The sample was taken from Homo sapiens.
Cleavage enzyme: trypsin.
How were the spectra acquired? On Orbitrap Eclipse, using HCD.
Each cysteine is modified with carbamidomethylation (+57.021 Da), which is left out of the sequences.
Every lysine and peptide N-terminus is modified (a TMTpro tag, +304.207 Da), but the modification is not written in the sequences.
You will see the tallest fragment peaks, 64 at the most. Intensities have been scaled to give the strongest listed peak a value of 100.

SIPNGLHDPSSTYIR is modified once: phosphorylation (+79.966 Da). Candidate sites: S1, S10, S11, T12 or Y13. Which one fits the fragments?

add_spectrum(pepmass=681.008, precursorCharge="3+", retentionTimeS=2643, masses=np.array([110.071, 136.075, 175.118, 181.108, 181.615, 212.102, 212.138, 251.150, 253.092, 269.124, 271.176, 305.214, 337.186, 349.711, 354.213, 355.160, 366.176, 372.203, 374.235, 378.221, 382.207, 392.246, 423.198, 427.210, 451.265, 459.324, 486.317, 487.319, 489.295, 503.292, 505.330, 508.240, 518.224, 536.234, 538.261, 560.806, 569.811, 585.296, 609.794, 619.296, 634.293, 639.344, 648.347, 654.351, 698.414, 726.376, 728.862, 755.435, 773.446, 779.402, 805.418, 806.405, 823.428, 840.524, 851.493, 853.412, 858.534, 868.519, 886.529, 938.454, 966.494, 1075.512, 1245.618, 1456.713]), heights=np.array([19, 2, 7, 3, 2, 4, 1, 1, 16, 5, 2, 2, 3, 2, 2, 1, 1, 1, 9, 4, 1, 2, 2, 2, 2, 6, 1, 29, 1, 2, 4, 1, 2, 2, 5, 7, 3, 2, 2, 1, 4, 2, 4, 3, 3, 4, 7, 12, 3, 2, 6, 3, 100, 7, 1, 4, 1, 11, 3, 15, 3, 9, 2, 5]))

Site: S1. Peptide: S(+79.97)IPNGLHDPSSTYIR. The signal assigned to y7 at 823.428, y8 at 938.454 and y9 at 1075.512 is compatible with S1 and not with S10. ion(s): y7 at 823.428, y8 at 938.454 and y9 at 1075.512 | fits: S1 | does not fit: S11. The modification must be on S1, not on T12, to fit y7 at 823.428, y8 at 938.454 and y9 at 1075.512.

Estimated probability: 99%
Matched peaks: 110.071 immonium H; 136.075 immonium Y; 175.118 y1; 212.102 internal PN; 251.150 internal LH; 253.092 internal HD; 269.124 internal PNG; 271.176 y2-NH3; 305.214 tag ion; 366.176 internal LHD; 382.207 internal IPNG; 423.198 internal GLHD; 451.265 y3; 487.319 b2-H3PO4; 503.292 b7-H3PO4²⁺; 536.234 internal PSSTY; 538.261 y9²⁺; 560.806 b8-H3PO4²⁺; 585.296 b2; 609.794 b8²⁺; 634.293 internal PNGLHD; 639.344 y5; 648.347 precursor-H3PO4³⁺; 654.351 a3; 698.414 b4-H3PO4; 726.376 y6; 728.862 y13²⁺; 755.435 b5-H3PO4; 805.418 y7-H2O; 806.405 y7-NH3; 823.428 y7; 853.412 b5; 868.519 b6-H3PO4; 938.454 y8; 966.494 b6; 1075.512 y9; 1245.618 y11; 1456.713 y13